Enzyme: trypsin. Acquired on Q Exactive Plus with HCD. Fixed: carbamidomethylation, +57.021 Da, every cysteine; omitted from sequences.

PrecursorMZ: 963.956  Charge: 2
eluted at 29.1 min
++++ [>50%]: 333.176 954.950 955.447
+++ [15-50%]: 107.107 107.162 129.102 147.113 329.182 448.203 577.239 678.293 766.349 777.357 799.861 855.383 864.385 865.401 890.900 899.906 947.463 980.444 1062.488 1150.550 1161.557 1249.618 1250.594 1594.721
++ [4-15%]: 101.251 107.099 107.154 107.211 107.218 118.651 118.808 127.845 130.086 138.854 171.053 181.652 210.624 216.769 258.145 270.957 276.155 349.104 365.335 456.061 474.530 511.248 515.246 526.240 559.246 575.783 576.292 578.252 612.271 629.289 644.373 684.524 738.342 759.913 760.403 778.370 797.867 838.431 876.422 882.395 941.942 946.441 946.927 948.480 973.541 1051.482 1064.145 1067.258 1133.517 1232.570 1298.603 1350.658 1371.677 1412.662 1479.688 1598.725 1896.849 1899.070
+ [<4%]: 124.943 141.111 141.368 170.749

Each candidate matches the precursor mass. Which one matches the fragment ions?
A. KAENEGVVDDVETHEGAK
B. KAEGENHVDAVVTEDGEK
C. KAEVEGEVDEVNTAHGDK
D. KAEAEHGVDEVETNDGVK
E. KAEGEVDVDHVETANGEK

Pick B, KAEGENHVDAVVTEDGEK. Totals of matched b and y ions: 10 for A, 33 for B, 7 for C, 7 for D and 13 for E.

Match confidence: very high, 99%
Explained peaks:
y1: 147.11
y2: 276.16
y3: 333.18
y4: 448.20
y5: 577.24
y6: 678.29
y7: 777.36
y8: 876.42
y9: 947.46
y10: 1062.49
y11: 1161.56
y12: 1298.60
y13: 1412.66
y15: 1598.73
y15²⁺: 799.86
y16²⁺: 864.39
y17²⁺: 899.91
b3: 329.18
b5: 515.25
b6: 629.29
b7: 766.35
b8: 865.40
b9: 980.44
b10: 1051.48
b10²⁺: 526.24
b11: 1150.55
b11²⁺: 575.78
b12: 1249.62
b13: 1350.66
b14: 1479.69
b15: 1594.72
b15²⁺: 797.87
b17²⁺: 890.90
y1-H2O: 129.10
y1-NH3: 130.09
y2-H2O: 258.15
y16-H2O²⁺: 855.38
b6-NH3: 612.27
b11-NH3: 1133.52
b12-NH3: 1232.57
b17-NH3²⁺: 882.40
precursor-H2O²⁺: 954.95
precursor-NH3²⁺: 955.45